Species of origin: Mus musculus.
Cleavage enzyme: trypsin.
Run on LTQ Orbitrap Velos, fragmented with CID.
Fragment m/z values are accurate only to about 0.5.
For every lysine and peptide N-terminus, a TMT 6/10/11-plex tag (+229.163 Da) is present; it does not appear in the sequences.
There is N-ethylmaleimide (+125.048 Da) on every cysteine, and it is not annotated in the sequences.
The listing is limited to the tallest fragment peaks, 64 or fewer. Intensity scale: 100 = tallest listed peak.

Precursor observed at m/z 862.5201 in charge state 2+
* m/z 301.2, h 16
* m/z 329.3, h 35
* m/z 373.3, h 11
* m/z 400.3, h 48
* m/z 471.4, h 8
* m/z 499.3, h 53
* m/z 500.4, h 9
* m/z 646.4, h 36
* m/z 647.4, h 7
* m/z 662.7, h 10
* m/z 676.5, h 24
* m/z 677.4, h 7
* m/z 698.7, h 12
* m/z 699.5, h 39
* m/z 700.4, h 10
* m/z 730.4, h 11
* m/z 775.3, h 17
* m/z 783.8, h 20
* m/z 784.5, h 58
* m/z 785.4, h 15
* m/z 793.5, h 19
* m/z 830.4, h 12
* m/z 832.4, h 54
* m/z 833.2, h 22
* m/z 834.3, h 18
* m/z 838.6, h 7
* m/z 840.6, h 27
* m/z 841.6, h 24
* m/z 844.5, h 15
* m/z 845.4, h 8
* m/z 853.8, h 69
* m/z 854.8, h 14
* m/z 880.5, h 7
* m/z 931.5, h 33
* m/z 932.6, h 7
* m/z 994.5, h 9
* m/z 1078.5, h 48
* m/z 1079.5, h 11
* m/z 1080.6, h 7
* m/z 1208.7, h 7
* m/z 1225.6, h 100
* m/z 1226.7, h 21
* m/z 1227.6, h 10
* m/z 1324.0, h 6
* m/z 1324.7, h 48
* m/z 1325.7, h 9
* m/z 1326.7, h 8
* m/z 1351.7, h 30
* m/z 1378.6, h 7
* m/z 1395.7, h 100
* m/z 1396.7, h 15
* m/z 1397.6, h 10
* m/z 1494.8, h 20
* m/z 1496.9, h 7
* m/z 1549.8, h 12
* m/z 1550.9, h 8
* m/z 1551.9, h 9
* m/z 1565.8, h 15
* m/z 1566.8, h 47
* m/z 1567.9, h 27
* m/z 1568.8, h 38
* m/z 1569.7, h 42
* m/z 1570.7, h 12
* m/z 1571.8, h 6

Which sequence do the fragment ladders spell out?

Precursor at m/z 862.5201 and 2+, hence neutral mass 1723.026 Da.

y series, read from the C-terminus, beginning at water plus a proton (19.018):
y? 373.3: +354.3 = a gap of unknown composition
y? 730.4: +357.1 = K(+229.16)
y? 844.5: +114.1 = N
y? 931.5: +87.0 = S
y? 1078.5: +147.0 = F
y? 1225.6: +147.1 = F
y? 1324.7: +99.1 = V
y? 1395.7: +71.0 = A
MH+ exceeds the last y ion by 328.3, corresponding to V with the terminal +229.16

The b series is read from the N-terminus and starts from a proton (1.007):
b1 329.3: +328.3 = V with the terminal +229.16
b2 400.3: +71.0 = A
b3 499.3: +99.0 = V
b4 646.4: +147.1 = F
b5 793.5: +147.1 = F
b6 880.5: +87.0 = S
b7 994.5: +114.0 = N
b8 1351.7: +357.2 = K(+229.16)
b10 1549.8: +198.1 = a gap (could be P + T, or V + V, in either order)
MH+ less water exceeds the last b ion by 156.2, corresponding to R

Partial sequence: VAVFFSNK[198.1]R.

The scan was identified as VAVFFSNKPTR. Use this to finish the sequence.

198.1 = PT (calculated 198.100)
The peptide's calculated mass is 1723.019 Da.

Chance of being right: 0.99
Fragment annotation: 1225.6 [y8+], 1395.7 [y10+], 853.8 [parent-H2O++], 499.3 [b3+], 1078.5 [y7+], 1324.7 [y9+], 400.3 [b2+], 646.4 [b4+], 329.3 [b1+], 931.5 [y6+], 1351.7 [b8+], 676.5 [b8++], 1226.7 [y8+ isotope], 793.5 [b5+], 301.2 [a1+], 844.5 [y5+], 1396.7 [y10+ isotope], 1549.8 [b10+], 698.7 [y10++], 373.3 [y3+], 1079.5 [y7+ isotope], 730.4 [y4+], 994.5 [b7+], 1325.7 [y9+ isotope], 500.4 [b3+ isotope], 471.4 [a3+], 845.4 [y5+ isotope], 1550.9 [b10+ isotope], 1208.7 [y8-NH3+], 1378.6 [y10-NH3+], 647.4 [b4+ isotope], 880.5 [b6+], 932.6 [y6+ isotope]